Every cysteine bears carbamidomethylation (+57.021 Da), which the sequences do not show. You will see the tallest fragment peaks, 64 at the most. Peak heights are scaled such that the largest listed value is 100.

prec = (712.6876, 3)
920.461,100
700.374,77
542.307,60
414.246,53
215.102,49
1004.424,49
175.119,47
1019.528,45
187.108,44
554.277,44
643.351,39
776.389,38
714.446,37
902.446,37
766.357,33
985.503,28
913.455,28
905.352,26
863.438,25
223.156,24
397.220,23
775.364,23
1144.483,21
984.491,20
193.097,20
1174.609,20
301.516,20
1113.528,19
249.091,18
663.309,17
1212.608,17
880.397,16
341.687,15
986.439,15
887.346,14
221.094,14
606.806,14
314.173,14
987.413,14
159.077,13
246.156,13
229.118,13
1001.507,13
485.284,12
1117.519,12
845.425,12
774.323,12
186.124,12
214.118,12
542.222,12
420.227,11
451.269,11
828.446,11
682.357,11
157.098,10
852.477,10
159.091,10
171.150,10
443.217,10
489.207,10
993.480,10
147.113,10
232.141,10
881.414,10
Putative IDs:
#1 ASGGSAESSGNVLVGYGTGAPAAR [0.90]
Modified residues: none | Formula: C88H142N28O34 | Theoretical neutral mass: 2135.0243 Da | Precursor mass error: +7.8 ppm | Bond coverage: 13 of 23 | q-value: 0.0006 | Residues whose order the peaks leave open: A1-S2, G3-N11, P21-A22
Ion assignments: 157.098 internal VG, 159.077 b2, 175.119 y1, 186.124 internal NV-CO, 193.097 internal GY-CO, 214.118 internal NV, 221.094 internal GY, 246.156 y2, 341.687 y8-H2O++, 397.220 y4-NH3, 414.246 y4, 485.284 y5, 542.222 b7-H2O, 542.307 y6, 643.351 y7, 682.357 y8-H2O, 700.374 y8, 845.425 y9-H2O, 863.438 y9, 887.346 b11-H2O, 902.446 y10-H2O, 905.352 b11, 920.461 y10, 987.413 b12-NH3, 1001.507 y11-H2O, 1004.424 b12, 1019.528 y11, 1117.519 b13

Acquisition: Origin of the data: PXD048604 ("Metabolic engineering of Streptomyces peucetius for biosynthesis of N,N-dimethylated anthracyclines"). Species sampled: Streptomyces peucetius subsp. caesius. The proteins had been digested by trypsin. Spectra from Q Exactive HF, fragmentation method HCD.